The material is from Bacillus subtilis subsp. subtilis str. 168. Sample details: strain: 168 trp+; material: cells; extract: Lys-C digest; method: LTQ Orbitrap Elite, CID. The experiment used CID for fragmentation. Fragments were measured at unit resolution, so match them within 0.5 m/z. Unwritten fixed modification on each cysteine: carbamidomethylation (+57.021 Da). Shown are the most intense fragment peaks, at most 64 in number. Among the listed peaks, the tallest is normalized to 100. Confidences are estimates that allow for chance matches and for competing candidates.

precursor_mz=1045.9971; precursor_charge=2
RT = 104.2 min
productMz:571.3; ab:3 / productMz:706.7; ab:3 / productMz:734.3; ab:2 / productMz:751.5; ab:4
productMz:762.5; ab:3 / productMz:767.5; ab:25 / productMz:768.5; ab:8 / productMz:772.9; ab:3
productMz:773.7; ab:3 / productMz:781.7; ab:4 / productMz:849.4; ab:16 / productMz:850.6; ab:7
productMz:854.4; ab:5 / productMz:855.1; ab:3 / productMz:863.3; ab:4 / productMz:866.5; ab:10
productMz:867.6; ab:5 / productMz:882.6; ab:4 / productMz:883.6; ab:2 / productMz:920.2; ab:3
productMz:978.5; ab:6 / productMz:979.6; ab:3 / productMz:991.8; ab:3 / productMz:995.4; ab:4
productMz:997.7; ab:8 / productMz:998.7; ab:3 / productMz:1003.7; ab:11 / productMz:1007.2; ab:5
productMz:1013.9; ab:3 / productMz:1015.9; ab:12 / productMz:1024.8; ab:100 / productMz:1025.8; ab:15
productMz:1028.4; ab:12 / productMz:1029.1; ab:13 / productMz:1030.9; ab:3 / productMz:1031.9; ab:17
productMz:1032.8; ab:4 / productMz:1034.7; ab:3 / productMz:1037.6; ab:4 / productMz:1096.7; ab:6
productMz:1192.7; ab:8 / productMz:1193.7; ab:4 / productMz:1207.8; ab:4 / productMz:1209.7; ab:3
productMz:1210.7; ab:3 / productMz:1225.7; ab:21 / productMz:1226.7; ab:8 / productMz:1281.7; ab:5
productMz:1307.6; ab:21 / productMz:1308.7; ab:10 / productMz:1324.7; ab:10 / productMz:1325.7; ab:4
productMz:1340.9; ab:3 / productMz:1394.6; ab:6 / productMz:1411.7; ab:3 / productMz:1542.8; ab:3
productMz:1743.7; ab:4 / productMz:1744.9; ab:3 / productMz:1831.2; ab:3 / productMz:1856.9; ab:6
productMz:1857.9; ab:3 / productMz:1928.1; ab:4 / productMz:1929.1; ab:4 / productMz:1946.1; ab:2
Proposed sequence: [+43.0058]-SREATYDETIDSFTTIAK
How sure: doubtful
Neutral mass: 2089.980 Da
Identified fragments: 571.3 b5-NH3, 734.3 b6-NH3, 751.5 b6, 767.5 y7, 768.5 y7 isotope, 849.4 b7-NH3, 850.6 b7-NH3 isotope, 866.5 b7, 867.6 b7 isotope, 882.6 y8, 883.6 y8 isotope, 978.5 b8-NH3, 979.6 b8-NH3 isotope, 995.4 b8, 1096.7 y10, 1192.7 b10-NH3, 1193.7 b10-NH3 isotope, 1207.8 y11-H2O, 1209.7 b10, 1210.7 b10 isotope, 1225.7 y11, 1226.7 y11 isotope, 1307.6 b11-NH3, 1308.7 b11-NH3 isotope, 1324.7 b11, 1325.7 b11 isotope, 1340.9 y12, 1394.6 b12-NH3, 1411.7 b12, 1743.7 b15-NH3, 1744.9 b15-NH3 isotope, 1856.9 b16-NH3, 1857.9 b16-NH3 isotope